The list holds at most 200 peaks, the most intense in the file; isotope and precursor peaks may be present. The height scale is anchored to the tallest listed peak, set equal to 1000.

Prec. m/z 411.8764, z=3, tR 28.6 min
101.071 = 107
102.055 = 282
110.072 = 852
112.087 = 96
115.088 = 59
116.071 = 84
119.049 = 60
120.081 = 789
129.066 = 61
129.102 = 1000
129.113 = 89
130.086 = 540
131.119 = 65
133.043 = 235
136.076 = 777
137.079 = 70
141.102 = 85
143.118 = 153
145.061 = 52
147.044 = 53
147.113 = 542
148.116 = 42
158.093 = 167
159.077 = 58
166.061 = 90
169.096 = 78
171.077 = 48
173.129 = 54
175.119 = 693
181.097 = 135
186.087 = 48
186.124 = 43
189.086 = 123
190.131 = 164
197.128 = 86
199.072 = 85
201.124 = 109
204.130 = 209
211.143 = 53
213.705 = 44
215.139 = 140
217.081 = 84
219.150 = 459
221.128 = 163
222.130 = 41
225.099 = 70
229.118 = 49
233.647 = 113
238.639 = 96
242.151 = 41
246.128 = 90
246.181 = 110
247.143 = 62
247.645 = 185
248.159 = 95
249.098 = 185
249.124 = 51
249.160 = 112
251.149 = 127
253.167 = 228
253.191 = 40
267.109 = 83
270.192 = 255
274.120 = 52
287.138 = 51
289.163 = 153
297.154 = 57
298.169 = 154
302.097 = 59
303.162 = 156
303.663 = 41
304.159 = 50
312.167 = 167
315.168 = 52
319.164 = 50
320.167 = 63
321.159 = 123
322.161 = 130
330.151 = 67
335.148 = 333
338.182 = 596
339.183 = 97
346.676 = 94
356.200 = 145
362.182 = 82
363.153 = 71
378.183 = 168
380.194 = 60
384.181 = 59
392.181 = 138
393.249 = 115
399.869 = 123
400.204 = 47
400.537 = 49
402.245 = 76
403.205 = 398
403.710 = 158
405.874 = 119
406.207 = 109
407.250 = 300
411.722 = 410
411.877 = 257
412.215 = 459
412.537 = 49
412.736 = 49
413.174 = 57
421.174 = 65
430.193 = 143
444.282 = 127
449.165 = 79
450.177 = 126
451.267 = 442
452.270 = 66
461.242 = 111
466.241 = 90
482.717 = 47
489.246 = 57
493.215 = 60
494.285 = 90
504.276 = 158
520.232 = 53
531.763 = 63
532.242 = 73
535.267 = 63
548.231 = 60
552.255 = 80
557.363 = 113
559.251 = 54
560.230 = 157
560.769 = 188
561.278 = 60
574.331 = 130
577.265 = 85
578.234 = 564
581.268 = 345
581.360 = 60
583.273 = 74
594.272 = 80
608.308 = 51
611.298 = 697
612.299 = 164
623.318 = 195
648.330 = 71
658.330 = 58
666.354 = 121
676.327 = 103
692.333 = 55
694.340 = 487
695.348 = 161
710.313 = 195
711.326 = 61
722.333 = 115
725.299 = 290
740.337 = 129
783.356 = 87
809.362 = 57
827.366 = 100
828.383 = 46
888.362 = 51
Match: IRHSEC[+57.0215]IYR, probability 99%
Chemical formula: C52H84N18O15S
Monoisotopic mass: 1232.6084 Da
Precursor mass error: -0.9 ppm
Bond coverage: 8 of 8
Observed mass: 1232.607 Da
Residues the ladder does not order: none
Ion assignments: 110.072 immonium H | 136.076 immonium Y | 611.298 y(4) | 175.119 y(1) | 338.182 y(2) | 451.267 y(3) | 407.250 b(3) | 102.055 immonium E | 411.877 precursor+++ | 270.192 b(2) | 133.043 immonium C(cam) | 253.167 b(2)-NH3 | 204.130 b(3)++ | 623.318 b(5) | 560.769 y(8)++ | 247.645 b(4)++ | 312.167 b(5)++ | 158.093 y(1)-NH3 | 612.299 y(4) 13C | 303.162 b(5)-H2O++ | 392.181 b(6)++ | 740.337 y(5) | 321.159 y(2)-NH3 | 405.874 precursor-H2O+++ | 722.333 y(5)-H2O | 406.207 precursor-H2O+++ 13C | 827.366 y(6) | 339.183 y(2) 13C | 112.087 immonium R-NH3 | 238.639 b(4)-H2O++ | 494.285 b(4) | 129.113 immonium R | 783.356 b(6) | 552.255 y(8)-NH3++ | 594.272 y(4)-NH3 | 137.079 immonium Y 13C | 452.270 y(3) 13C | 809.362 y(6)-H2O | 482.717 y(7)++ | 303.663 b(5)-H2O++ 13C
Probably mixed in: KGEDFVK (2+, m/z 411.72): 147.113 y(1) | 186.124 b(2) | 246.181 y(2) | 315.168 b(3) | 393.249 y(3) | 430.193 b(4) | 577.265 b(5) | 676.327 b(6) | 694.340 y(6)

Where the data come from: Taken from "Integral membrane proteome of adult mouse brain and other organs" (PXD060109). Organism: Mus musculus. Recorded for this sample: genotype: wild type; material: forebrain; extract: integral membrane fraction (carbonate-extracted); time: adult. The peptides result from digestion with trypsin.